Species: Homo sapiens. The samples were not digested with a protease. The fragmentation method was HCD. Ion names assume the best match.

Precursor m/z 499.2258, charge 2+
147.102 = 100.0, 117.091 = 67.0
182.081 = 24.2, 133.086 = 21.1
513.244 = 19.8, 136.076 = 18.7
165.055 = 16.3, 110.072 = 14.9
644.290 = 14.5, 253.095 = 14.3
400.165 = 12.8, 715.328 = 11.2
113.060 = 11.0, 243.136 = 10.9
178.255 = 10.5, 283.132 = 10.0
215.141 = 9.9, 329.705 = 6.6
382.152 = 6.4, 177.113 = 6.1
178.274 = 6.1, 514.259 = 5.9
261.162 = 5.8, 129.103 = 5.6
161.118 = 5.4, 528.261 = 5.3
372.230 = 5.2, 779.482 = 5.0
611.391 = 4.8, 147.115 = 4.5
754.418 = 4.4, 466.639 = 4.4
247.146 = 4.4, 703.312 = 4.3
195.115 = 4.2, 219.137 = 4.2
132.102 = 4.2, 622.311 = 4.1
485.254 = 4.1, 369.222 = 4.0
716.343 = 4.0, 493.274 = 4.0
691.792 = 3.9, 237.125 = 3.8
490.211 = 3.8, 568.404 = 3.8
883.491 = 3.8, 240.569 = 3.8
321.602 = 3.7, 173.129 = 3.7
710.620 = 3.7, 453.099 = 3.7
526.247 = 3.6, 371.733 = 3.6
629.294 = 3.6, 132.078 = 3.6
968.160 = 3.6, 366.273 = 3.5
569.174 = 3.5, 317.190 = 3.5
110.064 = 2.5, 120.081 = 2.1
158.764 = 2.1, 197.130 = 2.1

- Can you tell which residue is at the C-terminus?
  Y, that is, tyrosine.

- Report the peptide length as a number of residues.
  Its length is 8 residues.

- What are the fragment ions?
  imm. H at 110.072; imm. F at 120.081; imm. Y at 136.076; y1 at 182.081; b2 at 253.095; y2 at 283.132; b3-H2O at 382.152; b3 at 400.165; a4 at 485.254; b4 at 513.244; b5 at 644.290; b6 at 715.328

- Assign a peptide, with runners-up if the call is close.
  HDFIMATY, firm, 99%